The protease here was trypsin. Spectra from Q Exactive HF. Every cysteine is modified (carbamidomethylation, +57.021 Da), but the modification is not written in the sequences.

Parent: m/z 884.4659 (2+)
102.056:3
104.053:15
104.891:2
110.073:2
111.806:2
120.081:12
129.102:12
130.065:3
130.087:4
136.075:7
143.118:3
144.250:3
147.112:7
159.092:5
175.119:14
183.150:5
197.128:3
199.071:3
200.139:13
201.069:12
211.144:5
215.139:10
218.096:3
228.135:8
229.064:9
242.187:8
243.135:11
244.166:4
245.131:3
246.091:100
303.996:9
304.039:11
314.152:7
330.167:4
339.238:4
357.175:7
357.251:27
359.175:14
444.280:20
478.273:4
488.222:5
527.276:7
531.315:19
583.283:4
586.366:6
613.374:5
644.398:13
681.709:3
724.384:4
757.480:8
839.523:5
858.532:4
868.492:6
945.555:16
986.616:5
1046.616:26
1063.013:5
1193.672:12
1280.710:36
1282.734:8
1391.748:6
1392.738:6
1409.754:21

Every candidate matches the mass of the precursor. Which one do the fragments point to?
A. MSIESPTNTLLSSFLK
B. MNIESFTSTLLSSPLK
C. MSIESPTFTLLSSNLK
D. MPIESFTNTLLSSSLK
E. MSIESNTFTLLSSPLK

B
b and y ions that find a matching peak: 1 for A, 15 for B, 1 for C, 1 for D and 7 for E.

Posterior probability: 99%
Marked peaks: 246.091 (b2); 1280.710 (y12); 357.251 (y3); 1046.616 (y10); 1409.754 (y13); 444.280 (y4); 531.315 (y5); 945.555 (y9); 104.053 (immonium M); 359.175 (b3); 200.139 (NI-CO internal); 644.398 (y6); 129.102 (y1-H2O); 1193.672 (y11); 120.081 (immonium F); 243.135 (IE internal); 215.139 (TL internal); 229.064 (b2-NH3); 242.187 (y2-H2O); 757.480 (y7); 228.135 (NI internal); 357.175 (NIE internal); 147.112 (y1); 1392.738 (y13-NH3); 1391.748 (y13-H2O); 211.144 (PL internal); 488.222 (b4); 183.150 (PL-CO internal); 858.532 (y8); 330.167 (IES internal); 339.238 (y3-H2O); 130.087 (y1-NH3); 197.128 (TL-H2O internal); 218.096 (a2); 102.056 (immonium E)